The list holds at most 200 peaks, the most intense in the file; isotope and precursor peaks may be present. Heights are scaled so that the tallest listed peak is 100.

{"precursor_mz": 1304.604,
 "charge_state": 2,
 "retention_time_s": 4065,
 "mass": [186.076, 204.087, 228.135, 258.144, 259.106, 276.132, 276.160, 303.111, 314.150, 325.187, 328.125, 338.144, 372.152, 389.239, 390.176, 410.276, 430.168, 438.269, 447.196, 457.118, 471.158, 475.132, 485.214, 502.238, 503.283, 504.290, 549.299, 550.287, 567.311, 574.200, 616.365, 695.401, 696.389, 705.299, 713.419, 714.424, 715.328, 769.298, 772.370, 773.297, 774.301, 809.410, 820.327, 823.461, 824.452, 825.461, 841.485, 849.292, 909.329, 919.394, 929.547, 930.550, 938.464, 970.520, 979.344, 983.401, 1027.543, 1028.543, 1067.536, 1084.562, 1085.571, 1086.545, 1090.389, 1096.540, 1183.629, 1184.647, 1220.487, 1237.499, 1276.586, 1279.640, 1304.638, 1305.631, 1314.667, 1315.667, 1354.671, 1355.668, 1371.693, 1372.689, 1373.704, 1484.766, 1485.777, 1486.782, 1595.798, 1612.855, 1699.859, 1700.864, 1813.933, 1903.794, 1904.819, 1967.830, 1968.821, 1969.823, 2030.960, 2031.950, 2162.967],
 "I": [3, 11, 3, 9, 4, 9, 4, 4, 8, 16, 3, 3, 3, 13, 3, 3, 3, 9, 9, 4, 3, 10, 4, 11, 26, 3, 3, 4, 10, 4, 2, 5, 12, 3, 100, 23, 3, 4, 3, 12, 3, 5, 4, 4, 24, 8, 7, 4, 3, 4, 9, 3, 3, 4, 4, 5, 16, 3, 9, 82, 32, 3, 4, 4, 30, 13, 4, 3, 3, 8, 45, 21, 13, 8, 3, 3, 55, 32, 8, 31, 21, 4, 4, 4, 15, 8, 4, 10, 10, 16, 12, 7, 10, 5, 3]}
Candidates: {"FQNGMGC(cam)NSQLGMVGGEQPLNLEK": "99%"}
Modifications: carbamidomethylation on C7
Molecular formula: C108H174N32O37S3
Matched intensity: 71%
Bonds covered: 20 of 23
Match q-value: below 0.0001
Measured neutral mass: 2607.193 Da
Peak assignments:
mz,ion
228.135,internal LN
258.144,y2-H2O
259.106,b2-NH3
276.132,b2
276.160,y2
303.111,internal NGM
325.187,internal PLN
372.152,internal GGEQ
389.239,y3
390.176,b3
430.168,b4-NH3
438.269,internal PLNL
447.196,b4
503.283,y4
504.290,y4 M+1
567.311,internal PLNLE
616.365,y5
695.401,y6-H2O
696.389,y6-NH3
713.419,y6
714.424,y6 M+1
823.461,y7-H2O
824.452,y7-NH3
825.461,y7-NH3 M+1
841.485,y7
909.329,b8
970.520,y8
979.344,b9-NH3
1027.543,y9
1028.543,y9 M+1
1067.536,y10-NH3
1084.562,y10
1085.571,y10 M+1
1183.629,y11
1220.487,b11-NH3
1237.499,b11
1314.667,y12
1315.667,y12 M+1
1354.671,y13-NH3
1355.668,y13-NH3 M+1
1371.693,y13
1372.689,y13 M+1
1373.704,y13 M+2
1484.766,y14
1485.777,y14 M+1
1486.782,y14 M+2
1595.798,y15-NH3
1612.855,y15
1699.859,y16
1700.864,y16 M+1
1813.933,y17
2030.960,y19
2031.950,y19 M+1

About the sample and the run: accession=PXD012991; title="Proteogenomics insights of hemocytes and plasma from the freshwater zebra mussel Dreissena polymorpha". Material from Dreissena polymorpha was analysed. Digestion protease: trypsin. Instrument used: Q Exactive.